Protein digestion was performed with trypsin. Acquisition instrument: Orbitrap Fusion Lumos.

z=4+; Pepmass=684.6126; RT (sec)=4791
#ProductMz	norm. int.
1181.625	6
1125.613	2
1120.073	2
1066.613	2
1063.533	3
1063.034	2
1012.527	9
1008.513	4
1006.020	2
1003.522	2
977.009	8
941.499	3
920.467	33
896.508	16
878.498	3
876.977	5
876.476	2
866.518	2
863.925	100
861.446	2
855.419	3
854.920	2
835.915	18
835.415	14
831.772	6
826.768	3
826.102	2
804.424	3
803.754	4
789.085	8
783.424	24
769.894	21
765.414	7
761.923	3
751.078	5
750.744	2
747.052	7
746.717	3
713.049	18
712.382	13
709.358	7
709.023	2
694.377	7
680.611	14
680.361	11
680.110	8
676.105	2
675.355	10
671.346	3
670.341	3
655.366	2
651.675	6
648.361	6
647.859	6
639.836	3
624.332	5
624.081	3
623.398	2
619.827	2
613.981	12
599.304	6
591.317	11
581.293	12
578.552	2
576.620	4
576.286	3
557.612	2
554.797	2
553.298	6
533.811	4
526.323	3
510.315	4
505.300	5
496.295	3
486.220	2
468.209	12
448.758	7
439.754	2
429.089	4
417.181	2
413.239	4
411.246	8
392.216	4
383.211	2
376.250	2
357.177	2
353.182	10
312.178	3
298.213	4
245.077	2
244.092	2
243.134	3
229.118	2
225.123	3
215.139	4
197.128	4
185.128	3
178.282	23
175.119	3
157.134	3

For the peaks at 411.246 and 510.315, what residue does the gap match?
The spacing of 99.069 matches valine (V), whose residue mass is 99.068.

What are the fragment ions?
ion	m/z
y1 +R	175.119
y2 +H	312.178
y3 +V	411.246
y4 +V	510.315
y5 +L	623.398
y6++ +K	376.250
y7 +D	866.518
y10 +GEE	1181.625
y10++	591.317
y11++ +L	647.859
y13++ +DE	769.894
y14++ +M	835.415
y15++ +G	863.925
y15+++	576.286
y16++ +L	920.467
y16+++	613.981
y17++ +I	977.009
y17+++	651.675
y18++ +A	1012.527
y18+++	675.355
y19+++ +I	713.049
y20++ +I	1125.613
y20+++	750.744
y21+++ +D	789.085
y22+++ +Q	831.772
y22++++	624.081
b2 +EL	243.134
b4 +QD	486.220
b5 +I	599.304
b6 +I	712.382
b7 +A	783.424
b8 +I	896.508
b10 +LG	1066.613
y15-H2O++	854.920
y15-NH3++	855.419
y18-H2O++	1003.522
b2-H2O	225.123
b3-H2O	353.182
b4-H2O	468.209
b5-H2O	581.293
b6-H2O	694.377
b7-H2O	765.414
b8-H2O	878.498
a2	215.139
parent-H2O++++	680.110
parent-NH3++++	680.361
int. IA-CO	157.134
int. IA	185.128
int. DI	229.118
int. QD	244.092
int. DE	245.077
int. IIA	298.213
int. LQD	357.177
int. DIIA	413.239
int. LGMD	417.181
y15+++ iso1	576.620
y22++++ iso1	624.332
y11++ iso1	648.361
parent-NH3++++ iso1	680.611
y14++ iso1	835.915

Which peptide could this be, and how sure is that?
{"ELQDIIAILGMDELGEEDKLVVHR": "confident"}